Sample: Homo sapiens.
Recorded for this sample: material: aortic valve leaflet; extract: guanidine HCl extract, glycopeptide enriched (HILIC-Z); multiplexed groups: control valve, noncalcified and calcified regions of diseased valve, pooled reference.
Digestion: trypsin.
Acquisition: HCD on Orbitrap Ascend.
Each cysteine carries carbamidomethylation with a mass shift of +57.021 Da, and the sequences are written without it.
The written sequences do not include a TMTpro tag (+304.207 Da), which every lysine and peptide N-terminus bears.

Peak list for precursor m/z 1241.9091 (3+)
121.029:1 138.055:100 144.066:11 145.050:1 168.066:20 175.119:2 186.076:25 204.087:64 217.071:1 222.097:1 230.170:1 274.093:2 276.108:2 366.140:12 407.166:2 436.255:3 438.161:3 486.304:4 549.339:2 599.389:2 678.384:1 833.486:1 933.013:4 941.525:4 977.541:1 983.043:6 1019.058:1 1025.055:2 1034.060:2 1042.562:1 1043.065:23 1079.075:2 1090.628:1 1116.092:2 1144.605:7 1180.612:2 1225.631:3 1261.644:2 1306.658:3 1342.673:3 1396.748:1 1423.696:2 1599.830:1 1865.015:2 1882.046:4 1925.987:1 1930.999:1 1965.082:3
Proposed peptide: MIENGSLSFLPTLR with an N-glycan of about 1841 Da, composition not settled, taking the precursor as the M+1 isotope peak [90%]
Assignments:
m/z 138.055: HexNAc fragment
m/z 204.087: HexNAc
m/z 186.076: HexNAc-H2O
m/z 1043.065: Y1++
m/z 168.066: HexNAc-2H2O
m/z 366.140: HexHexNAc
m/z 144.066: HexNAc fragment
m/z 1144.605: Y2++
m/z 1882.046: Y0
m/z 486.304: y4
m/z 941.525: Y0++
m/z 1225.631: Y3++
m/z 436.255: b1
m/z 1306.658: Y4++
m/z 274.093: NeuAc-H2O
m/z 175.119: y1
m/z 599.389: y5
m/z 549.339: b2
m/z 1116.092: Y1+Fuc++
m/z 1090.628: y10
m/z 833.486: y7
m/z 678.384: b3
m/z 1396.748: b10